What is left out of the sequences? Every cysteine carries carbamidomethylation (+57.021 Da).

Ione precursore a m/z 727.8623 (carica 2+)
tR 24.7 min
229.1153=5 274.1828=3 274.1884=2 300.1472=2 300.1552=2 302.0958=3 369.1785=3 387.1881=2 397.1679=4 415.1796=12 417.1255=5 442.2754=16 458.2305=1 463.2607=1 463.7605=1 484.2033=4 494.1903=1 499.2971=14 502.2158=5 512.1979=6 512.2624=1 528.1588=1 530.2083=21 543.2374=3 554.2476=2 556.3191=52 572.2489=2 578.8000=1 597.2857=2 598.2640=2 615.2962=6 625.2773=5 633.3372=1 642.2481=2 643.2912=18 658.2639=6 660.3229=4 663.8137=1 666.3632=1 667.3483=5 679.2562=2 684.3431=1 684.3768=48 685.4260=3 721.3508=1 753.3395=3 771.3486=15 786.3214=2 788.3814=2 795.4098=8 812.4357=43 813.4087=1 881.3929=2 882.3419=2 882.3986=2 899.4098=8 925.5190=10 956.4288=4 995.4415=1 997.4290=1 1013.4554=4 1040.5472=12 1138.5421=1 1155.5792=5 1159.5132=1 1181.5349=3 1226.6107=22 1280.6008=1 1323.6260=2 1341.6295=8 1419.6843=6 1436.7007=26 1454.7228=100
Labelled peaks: 274.1884 is y2 +VR, 442.2754 is y4 +PA, 499.2971 is y5 +G, 556.3191 is y6 +G, 684.3768 is y7 +Q, 812.4357 is y8 +Q, 925.5190 is y9 +L, 463.2607 is y9^2, 1040.5472 is y10 +D, 1155.5792 is y11 +D, 1226.6107 is y12 +A, 1341.6295 is y13 +D, 229.1153 is b2 +LD, 300.1552 is b3 +A, 415.1796 is b4 +D, 530.2083 is b5 +D, 643.2912 is b6 +L, 771.3486 is b7 +Q, 899.4098 is b8 +Q, 956.4288 is b9 +G, 1013.4554 is b10 +G, 1181.5349 is b12 +PA, 1280.6008 is b13 +V, 667.3483 is y7-NH3, 795.4098 is y8-NH3, 512.2624 is y10-NH3^2, 1138.5421 is y11-NH3, 1323.6260 is y13-H2O, 397.1679 is b4-H2O, 512.1979 is b5-H2O, 625.2773 is b6-H2O, 753.3395 is b7-H2O, 881.3929 is b8-H2O, 995.4415 is b10-H2O, 387.1881 is a4, 502.2158 is a5, 615.2962 is a6, 1454.7228 is precursor, 302.0958 is int(DAD), 417.1255 is int(DADD), 463.7605 is y9^2 iso1
Candidate: LDADDLQQGGPAVR, very strong, 99%
Monoisotopic mass: 1453.7161 Da
Mass error: -4.2 ppm
Explained intensity: 84%
Bonds covered: 12 of 13
Source protein: Autotransporter protein (CCNA_00290, A0A0H3C5K7)
Residues whose order the peaks leave open: P11-A12

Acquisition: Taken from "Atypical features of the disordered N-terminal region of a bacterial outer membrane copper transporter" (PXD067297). The sample material stems from Caulobacter vibrioides NA1000. Sample conditions: strain: NA1000; medium: PYE. Digestion of the proteins employed trypsin. The instrument in this experiment was timsTOF Pro.